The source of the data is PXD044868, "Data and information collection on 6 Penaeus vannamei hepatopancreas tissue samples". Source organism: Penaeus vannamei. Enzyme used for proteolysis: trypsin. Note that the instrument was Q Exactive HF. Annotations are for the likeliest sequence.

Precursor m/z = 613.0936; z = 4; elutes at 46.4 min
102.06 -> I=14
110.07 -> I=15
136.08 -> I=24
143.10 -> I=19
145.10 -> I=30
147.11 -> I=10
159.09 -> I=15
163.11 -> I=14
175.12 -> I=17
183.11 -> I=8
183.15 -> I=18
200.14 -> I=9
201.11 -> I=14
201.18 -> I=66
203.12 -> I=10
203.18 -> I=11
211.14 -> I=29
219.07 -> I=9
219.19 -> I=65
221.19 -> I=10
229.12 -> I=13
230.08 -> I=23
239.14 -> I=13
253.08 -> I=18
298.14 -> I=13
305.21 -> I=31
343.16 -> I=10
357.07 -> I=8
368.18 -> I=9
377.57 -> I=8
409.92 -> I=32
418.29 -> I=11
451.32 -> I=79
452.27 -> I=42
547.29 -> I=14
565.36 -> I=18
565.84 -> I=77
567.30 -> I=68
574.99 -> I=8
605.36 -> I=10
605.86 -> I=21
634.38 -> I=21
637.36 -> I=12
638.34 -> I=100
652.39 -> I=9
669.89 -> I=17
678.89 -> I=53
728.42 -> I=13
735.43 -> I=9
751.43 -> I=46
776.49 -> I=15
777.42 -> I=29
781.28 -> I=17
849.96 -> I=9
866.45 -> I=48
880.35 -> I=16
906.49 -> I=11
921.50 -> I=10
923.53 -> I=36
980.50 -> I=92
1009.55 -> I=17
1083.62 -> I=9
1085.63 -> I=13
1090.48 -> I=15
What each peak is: y1 = 451.32 | y4 = 776.49 | y7^2 = 565.84 | y7^3 = 377.57 | y8^3 = 409.92 | y9^2 = 678.89 | y10^2 = 735.43 | y12^2 = 849.96 | b2 = 567.30 | b3 = 638.34 | b4 = 751.43 | b5 = 866.45 | b6 = 980.50 | y8-H2O^2 = 605.36 | y8-NH3^2 = 605.86 | y9-H2O^2 = 669.89 | PL-CO internal = 183.15 | PL internal = 211.14 | LD internal = 229.12 | DN internal = 230.08 | LDN internal = 343.16 | immonium E = 102.06 | whole tag = 305.21
Top hit: [+304.2054]-FDALDNIEPPTRPLDK[+304.2054]
Conf.: 99%
Chemical formula: C96[13C]14H177N27[15N]2O33; Error: -0.9 ppm; Intensity explained: 53%; Cleavages seen: 10 of 15; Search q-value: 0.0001; Taxon: Penaeus vannamei; Measured neutral mass: 2448.345 Da; Peptide ends: one end was not made by the enzyme; Order not shown by the fragments: F1-D2, P10-R12, P13-D15